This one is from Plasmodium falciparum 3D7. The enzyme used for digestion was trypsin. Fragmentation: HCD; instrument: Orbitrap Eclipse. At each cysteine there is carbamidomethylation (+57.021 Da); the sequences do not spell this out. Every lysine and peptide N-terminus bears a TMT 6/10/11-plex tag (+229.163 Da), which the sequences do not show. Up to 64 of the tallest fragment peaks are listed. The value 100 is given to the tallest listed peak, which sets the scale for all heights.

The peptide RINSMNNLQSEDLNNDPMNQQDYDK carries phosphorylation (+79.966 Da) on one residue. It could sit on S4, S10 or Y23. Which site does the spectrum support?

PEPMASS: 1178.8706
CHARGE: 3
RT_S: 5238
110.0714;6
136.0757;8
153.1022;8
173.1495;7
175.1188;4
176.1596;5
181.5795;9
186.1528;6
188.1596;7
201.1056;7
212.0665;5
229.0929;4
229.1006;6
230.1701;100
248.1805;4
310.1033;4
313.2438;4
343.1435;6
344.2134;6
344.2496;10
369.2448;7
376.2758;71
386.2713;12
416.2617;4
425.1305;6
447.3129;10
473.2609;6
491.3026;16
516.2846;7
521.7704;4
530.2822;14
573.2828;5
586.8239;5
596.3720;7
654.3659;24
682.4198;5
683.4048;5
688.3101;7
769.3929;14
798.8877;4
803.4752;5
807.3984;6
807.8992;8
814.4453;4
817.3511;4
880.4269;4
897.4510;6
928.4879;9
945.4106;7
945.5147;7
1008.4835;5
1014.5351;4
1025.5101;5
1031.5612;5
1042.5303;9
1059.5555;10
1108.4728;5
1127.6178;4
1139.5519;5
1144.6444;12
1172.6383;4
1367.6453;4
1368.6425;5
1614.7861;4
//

Judged by b7^2 at 530.2822, b6 at 945.5147 and b7 at 1059.5555, the fit is to S10 and not to S4. Looking at y3 at 654.3659, y4 at 769.3929 and y5 at 897.4510, the match is with S10, not with Y23. The peptide is RINSMNNLQS(ph)EDLNNDPMNQQDYDK; the site is S10.

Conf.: confident, 99%
Fragment ions:
136.0757 → Y immonium
201.1056 → PM-28 internal
229.0929 → NN internal
229.1006 → PM internal
230.1701 → tag ion
343.1435 → PMN internal
376.2758 → y1
386.2713 → b1
473.2609 → b6^2
491.3026 → y2
521.7704 → b7-17^2
530.2822 → b7^2
586.8239 → b8^2
596.3720 → b3-17
654.3659 → y3
682.4198 → b4-18
683.4048 → b4-17
769.3929 → y4
807.3984 → b12-98^2
807.8992 → b12-98^2 13C
814.4453 → b5-17
880.4269 → y5-17
897.4510 → y5
928.4879 → b6-17
945.5147 → b6
1008.4835 → y6-17
1025.5101 → y6
1031.5612 → a7
1042.5303 → b7-17
1059.5555 → b7
1139.5519 → y7
1144.6444 → a8
1172.6383 → b8
1367.6453 → y9
1368.6425 → y9 13C
Probably mixed in: NNDDEQYIWESTADAK [z=2] - y2 447.3129, b3 573.2828, b4 688.3101, b5 817.3511, b6 945.4106, b7 1108.4728